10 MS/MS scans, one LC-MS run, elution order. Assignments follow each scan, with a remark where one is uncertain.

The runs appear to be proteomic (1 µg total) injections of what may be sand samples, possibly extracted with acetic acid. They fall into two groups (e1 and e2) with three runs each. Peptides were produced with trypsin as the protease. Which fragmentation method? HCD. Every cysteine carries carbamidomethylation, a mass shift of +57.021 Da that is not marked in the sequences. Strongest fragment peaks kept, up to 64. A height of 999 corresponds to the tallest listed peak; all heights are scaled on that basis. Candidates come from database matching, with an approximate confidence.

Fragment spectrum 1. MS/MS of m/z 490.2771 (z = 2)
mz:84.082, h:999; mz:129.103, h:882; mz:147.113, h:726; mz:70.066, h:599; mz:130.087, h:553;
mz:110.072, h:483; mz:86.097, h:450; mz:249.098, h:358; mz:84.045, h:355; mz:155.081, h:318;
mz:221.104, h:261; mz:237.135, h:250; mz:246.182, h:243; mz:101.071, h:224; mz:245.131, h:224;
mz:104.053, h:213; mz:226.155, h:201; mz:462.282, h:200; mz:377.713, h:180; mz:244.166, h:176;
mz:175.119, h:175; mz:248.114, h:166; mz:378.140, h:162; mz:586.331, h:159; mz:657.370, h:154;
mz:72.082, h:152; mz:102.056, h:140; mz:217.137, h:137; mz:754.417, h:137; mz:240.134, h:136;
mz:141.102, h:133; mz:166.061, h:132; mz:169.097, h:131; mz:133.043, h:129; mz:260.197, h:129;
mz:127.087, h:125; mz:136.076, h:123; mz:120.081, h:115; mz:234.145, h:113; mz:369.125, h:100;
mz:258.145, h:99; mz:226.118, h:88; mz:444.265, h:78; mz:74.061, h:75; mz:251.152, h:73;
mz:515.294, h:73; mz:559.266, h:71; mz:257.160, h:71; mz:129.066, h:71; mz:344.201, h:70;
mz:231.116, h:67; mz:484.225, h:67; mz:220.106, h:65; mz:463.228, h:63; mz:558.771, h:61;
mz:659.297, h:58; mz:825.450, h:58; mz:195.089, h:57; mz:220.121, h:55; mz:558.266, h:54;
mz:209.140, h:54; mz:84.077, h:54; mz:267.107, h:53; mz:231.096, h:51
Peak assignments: -
Peptide matches: no reliable match

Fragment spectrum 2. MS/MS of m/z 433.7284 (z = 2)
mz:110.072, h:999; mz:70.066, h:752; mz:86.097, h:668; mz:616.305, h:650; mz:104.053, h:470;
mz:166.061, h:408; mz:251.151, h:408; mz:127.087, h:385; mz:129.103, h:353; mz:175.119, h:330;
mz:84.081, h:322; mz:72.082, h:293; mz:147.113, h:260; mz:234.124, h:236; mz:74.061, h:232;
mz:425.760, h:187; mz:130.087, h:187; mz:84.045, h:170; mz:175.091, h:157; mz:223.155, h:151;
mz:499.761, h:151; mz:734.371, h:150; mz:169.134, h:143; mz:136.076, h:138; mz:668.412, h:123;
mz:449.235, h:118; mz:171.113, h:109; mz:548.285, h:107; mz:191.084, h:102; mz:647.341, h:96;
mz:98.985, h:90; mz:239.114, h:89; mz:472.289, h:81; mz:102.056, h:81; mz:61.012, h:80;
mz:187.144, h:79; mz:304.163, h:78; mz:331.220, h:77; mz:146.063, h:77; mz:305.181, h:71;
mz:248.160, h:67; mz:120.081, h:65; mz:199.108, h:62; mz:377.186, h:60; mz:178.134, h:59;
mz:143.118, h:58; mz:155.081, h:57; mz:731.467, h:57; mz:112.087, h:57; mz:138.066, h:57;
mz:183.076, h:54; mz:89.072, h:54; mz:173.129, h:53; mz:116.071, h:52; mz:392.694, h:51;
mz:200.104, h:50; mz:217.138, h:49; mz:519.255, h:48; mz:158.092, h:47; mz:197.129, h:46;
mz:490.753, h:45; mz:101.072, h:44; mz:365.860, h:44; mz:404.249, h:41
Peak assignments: -
Peptide matches: not identified

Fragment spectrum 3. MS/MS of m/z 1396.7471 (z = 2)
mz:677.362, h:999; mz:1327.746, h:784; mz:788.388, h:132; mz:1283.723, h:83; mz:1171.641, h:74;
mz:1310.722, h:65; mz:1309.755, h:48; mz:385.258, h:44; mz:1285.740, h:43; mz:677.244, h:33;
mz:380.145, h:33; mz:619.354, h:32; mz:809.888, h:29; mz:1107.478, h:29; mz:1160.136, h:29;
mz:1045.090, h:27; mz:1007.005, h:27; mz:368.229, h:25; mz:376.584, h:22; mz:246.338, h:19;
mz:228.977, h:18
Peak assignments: -
Peptide matches: unassigned

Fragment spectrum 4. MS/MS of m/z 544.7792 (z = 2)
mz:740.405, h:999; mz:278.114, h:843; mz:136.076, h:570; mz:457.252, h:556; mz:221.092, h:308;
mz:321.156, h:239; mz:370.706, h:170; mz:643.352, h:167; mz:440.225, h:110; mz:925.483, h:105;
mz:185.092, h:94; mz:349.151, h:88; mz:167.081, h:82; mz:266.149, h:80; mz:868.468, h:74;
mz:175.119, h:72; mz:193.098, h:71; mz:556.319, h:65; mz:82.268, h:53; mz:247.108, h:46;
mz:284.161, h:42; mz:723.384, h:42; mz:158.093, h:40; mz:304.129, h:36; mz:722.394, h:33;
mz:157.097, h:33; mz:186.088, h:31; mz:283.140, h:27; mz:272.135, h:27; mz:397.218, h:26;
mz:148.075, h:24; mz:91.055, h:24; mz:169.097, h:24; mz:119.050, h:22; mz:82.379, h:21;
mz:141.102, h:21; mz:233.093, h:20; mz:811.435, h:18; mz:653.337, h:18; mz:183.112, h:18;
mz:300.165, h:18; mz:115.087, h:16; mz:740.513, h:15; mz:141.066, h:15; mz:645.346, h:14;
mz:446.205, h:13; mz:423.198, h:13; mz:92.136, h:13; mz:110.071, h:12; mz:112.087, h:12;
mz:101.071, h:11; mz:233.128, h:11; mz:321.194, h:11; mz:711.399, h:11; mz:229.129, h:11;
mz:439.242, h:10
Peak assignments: -
Peptide matches: not identified

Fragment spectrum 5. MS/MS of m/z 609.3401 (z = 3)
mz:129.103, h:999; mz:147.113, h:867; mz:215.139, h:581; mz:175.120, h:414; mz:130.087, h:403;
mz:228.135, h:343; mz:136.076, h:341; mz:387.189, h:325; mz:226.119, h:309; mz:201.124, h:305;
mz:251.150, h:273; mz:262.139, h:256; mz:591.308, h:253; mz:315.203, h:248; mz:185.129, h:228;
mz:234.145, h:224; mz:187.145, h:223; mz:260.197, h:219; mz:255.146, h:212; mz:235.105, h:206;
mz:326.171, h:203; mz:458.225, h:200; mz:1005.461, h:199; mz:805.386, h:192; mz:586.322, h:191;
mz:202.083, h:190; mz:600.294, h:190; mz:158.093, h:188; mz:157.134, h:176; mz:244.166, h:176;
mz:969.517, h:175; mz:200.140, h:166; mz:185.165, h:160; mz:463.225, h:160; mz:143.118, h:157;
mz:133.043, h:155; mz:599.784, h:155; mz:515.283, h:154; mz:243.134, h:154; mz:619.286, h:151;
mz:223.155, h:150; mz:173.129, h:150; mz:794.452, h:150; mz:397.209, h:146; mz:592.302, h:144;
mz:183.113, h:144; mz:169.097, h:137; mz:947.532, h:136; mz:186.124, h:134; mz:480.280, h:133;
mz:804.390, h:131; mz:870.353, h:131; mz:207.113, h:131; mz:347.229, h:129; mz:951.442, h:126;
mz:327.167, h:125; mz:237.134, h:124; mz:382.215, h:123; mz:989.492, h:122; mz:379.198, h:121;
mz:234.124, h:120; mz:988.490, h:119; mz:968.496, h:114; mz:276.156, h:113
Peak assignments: -
Peptide matches: unassigned

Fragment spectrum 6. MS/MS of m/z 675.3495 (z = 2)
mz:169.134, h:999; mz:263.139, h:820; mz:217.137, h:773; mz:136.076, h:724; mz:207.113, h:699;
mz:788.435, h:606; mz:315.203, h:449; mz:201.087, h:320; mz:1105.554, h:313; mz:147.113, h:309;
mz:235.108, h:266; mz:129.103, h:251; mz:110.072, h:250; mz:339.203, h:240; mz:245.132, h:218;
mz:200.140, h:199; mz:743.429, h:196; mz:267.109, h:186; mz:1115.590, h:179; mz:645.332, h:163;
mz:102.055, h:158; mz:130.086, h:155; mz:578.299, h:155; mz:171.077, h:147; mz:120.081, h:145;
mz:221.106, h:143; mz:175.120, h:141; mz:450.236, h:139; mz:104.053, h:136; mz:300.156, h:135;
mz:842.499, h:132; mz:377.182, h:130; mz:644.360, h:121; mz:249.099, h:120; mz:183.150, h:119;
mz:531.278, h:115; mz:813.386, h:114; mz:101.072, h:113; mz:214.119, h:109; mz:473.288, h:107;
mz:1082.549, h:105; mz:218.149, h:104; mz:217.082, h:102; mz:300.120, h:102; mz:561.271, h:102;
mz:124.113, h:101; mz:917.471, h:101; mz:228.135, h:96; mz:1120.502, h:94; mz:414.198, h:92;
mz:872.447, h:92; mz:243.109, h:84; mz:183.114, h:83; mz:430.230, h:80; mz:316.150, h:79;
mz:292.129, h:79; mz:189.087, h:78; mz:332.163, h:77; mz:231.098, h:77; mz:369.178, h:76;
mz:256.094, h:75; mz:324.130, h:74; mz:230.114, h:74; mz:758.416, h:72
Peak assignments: y1 = 147.113 | y2 = 218.149 | y3 = 315.203 | y4 = 430.230 | y5 = 531.278 | y6 = 644.360 | y7 = 743.429 | y8 = 842.499 | y11 = 1115.590 | b2 = 235.108 | b3 = 292.129 | y1-18 = 129.103 | y1-17 = 130.086 | y2-18 = 200.140 | a2 = 207.113 | internal SEV = 316.150 | imm(E) = 102.055 | imm(Y) = 136.076
Peptide matches:
1. AYGSEVVLTDPAK, high
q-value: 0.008
Order not fixed by the main ion series: A1-Y2, S4-E5

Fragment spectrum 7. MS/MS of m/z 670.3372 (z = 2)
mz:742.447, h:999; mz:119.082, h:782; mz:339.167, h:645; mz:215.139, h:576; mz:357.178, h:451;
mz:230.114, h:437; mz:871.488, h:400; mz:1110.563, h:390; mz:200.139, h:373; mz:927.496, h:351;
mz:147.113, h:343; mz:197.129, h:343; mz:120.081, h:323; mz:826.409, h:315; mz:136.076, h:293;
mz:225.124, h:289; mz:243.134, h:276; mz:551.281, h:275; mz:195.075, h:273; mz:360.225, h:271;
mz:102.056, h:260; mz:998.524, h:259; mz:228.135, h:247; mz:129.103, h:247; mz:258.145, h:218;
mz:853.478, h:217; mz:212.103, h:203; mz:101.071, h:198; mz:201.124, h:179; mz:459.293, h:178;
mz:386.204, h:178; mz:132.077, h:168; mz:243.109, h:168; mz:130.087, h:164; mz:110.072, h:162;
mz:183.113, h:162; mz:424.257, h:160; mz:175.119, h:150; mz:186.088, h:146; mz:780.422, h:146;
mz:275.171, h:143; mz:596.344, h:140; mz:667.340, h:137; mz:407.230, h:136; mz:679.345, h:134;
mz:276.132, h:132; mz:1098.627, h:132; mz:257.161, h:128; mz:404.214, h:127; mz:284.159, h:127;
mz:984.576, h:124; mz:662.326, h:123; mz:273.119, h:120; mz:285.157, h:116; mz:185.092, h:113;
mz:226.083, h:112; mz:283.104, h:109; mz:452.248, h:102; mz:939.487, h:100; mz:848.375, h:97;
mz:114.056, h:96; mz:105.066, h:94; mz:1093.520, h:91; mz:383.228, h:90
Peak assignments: -
Peptide matches: no peptide assigned

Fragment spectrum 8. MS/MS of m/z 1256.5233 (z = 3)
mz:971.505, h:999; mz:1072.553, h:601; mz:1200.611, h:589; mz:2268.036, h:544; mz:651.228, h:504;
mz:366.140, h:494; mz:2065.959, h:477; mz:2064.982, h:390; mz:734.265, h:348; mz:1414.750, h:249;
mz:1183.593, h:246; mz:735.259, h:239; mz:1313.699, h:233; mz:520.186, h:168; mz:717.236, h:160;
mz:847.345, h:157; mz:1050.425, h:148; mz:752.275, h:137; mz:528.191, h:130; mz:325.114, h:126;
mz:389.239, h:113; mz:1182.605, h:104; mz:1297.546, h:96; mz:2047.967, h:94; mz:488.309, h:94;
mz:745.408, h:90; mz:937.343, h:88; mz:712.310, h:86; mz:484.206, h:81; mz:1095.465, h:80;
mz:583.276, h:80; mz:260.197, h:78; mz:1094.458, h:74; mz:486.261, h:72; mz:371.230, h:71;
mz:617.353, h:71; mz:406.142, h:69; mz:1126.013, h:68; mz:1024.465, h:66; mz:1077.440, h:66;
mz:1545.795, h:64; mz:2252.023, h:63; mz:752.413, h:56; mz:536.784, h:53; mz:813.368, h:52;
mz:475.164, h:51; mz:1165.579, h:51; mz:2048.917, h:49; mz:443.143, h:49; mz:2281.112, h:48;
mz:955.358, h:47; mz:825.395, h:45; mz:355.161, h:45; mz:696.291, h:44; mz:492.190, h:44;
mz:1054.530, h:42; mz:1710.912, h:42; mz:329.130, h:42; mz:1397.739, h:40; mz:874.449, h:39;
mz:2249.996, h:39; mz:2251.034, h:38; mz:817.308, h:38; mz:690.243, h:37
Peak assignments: -
Peptide matches: none found

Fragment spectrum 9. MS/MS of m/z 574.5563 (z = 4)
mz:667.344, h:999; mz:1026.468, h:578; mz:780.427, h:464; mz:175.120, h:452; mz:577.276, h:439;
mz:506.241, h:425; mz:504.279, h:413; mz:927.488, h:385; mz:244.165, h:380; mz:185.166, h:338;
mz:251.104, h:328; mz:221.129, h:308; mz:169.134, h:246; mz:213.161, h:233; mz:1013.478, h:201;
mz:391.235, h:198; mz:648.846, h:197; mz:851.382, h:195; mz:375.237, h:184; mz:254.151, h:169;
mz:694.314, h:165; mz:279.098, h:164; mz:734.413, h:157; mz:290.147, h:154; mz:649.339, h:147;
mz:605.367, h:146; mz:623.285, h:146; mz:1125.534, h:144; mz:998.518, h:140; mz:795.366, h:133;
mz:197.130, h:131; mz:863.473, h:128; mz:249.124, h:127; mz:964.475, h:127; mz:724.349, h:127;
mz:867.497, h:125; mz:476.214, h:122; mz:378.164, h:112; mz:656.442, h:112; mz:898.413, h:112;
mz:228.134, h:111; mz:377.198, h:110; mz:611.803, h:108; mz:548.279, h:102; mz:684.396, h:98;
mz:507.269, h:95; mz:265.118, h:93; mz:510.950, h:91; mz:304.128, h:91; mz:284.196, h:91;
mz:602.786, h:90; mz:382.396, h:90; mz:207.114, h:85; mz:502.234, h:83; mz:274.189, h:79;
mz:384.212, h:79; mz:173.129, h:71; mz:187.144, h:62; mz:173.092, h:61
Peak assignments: -
Peptide matches: unidentified
Seems to contain ions of: VLAQGIHFSASNAAFLYETVR (4+, m/z 574.31): y1 = 175.120 | b2 = 213.161 | y2 = 274.189 | b3 = 284.196 | y3 = 375.237 | y4 = 504.279 | y5 = 667.344 | y6 = 780.427 | y7 = 927.488

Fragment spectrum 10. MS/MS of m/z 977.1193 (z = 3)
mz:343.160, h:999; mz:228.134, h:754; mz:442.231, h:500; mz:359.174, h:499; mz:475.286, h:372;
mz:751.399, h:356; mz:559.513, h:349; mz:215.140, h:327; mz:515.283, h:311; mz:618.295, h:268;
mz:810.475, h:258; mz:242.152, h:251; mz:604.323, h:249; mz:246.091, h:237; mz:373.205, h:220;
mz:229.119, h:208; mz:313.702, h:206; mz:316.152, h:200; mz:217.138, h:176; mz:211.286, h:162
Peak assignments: -
Peptide matches: not identified